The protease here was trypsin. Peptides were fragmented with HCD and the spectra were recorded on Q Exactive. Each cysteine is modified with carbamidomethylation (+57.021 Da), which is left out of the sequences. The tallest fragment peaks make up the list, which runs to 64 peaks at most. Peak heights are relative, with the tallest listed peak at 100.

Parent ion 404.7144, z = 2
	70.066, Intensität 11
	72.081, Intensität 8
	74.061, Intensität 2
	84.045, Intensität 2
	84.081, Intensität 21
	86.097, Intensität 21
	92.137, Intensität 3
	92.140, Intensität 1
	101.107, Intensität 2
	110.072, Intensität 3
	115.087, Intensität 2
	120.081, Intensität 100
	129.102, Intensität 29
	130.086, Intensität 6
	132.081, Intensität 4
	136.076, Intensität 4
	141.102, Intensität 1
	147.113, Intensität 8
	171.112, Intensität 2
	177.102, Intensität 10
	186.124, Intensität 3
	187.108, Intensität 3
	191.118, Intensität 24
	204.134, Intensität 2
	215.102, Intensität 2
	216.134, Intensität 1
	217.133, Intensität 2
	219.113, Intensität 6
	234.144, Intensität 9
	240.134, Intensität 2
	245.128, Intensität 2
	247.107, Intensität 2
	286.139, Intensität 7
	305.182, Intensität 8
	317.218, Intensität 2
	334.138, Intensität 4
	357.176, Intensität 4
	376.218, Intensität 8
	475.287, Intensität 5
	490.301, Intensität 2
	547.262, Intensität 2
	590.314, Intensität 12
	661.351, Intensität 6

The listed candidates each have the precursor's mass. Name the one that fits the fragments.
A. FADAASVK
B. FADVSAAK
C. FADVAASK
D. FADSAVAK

C fits best. The matched b and y ions number 6 for A, 7 for B, 9 for C and 7 for D.

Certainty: 99%
Assignments: {"147.113": "y1 +K", "234.144": "y2 +S", "305.182": "y3 +A", "376.218": "y4 +A", "475.287": "y5 +V", "590.314": "y6 +D", "661.351": "y7 +A", "219.113": "b2 +FA", "334.138": "b3 +D", "129.102": "y1-H2O", "130.086": "y1-NH3", "216.134": "y2-H2O", "191.118": "a2", "171.112": "internal-VA", "187.108": "internal-DV-CO", "215.102": "internal-DV", "286.139": "internal-ADV", "357.176": "internal-ADVA", "72.081": "immonium V", "84.081": "immonium K-NH3", "101.107": "immonium K", "120.081": "immonium F"}